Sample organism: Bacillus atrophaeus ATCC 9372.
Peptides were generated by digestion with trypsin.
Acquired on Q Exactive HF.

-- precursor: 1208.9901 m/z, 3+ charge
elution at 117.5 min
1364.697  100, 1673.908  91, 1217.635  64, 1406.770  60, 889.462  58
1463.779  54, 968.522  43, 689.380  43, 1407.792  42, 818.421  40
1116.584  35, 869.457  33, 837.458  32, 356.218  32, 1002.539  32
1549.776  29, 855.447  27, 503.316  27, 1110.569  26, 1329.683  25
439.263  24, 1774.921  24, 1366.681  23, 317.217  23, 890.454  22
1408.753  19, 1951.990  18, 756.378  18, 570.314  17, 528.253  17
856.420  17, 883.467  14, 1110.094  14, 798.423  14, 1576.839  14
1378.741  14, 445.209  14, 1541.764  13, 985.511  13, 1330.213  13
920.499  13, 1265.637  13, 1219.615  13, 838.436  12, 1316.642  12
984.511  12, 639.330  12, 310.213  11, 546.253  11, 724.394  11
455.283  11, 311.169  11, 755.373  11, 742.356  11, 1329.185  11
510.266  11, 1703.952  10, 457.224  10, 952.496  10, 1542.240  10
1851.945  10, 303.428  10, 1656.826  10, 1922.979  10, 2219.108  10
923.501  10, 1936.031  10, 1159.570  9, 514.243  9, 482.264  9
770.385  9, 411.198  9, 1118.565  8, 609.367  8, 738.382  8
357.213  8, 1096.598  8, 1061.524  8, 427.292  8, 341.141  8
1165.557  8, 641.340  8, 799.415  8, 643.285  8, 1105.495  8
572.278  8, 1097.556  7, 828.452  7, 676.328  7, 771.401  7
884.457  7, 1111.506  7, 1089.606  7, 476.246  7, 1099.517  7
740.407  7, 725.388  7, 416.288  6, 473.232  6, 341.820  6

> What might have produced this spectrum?
LLEVDLDAVKPNVPSLM(ox)TPIVFTNLAEGESVGIK (99%)

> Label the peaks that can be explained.
310.213: internal PIV
311.169: internal PNV
317.217: y3
356.218: b3
357.213: internal SVGI
416.288: y4
427.292: a4
439.263: internal VKPN
445.209: internal PSLM(ox)
455.283: b4
457.224: internal LEVD
476.246: internal FTNL
503.316: y5
546.253: internal PSLM(ox)T
570.314: b5
689.380: y7
798.423: b7
818.421: y8
828.452: y16-H2O++
837.458: y16++
869.457: b8
889.462: y9
952.496: y18-H2O++
968.522: b9
985.511: y10-NH3
1002.539: y10
1110.094: y21++
1116.584: y11
1217.635: y12
1364.697: y13
1378.741: y26++
1406.770: b13
1463.779: y14
1576.839: y15
1673.908: y16
1703.952: b16